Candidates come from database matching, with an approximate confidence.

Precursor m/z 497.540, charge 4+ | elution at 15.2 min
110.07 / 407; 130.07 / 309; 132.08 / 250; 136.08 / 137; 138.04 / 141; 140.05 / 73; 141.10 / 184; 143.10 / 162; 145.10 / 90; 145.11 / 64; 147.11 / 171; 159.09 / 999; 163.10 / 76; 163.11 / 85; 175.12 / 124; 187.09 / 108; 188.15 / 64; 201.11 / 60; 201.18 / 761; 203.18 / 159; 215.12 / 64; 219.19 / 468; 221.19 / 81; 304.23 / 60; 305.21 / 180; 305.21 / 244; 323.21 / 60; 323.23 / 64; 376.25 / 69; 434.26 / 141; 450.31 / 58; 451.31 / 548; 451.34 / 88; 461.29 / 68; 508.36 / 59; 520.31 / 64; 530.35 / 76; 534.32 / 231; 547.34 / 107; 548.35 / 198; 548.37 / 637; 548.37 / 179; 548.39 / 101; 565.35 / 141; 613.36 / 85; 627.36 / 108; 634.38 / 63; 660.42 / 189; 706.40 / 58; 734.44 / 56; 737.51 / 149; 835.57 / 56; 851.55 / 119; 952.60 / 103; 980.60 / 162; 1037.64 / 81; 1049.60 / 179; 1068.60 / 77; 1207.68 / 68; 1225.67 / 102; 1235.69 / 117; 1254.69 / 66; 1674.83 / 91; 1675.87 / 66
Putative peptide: (itraq8)-K(itraq8)NESWWPK(itraq8) (99%)
Chemical formula: C72[13C]21H143N22[15N]3O22
Calculated monoisotopic mass: 1986.1455 Da
Cleavages seen: 7 of 7
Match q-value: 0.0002
From protein: Lipoxygenase (Ahy_A09g045482, A0A445BMH6)
What each peak is: [(159.09, "W immonium"), (305.21, "whole tag"), (451.31, "y(1)"), (534.32, "b(4)++"), (548.37, "y(2)"), (627.36, "b(5)++"), (734.44, "y(3)"), (737.51, "b(1)"), (851.55, "b(2)"), (952.60, "a(3)"), (980.60, "b(3)"), (1235.69, "b(5)-H2O")]

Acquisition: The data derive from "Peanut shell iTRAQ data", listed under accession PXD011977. The sample is from Arachis hypogaea. Digestion: trypsin. The instrument was TripleTOF 5600.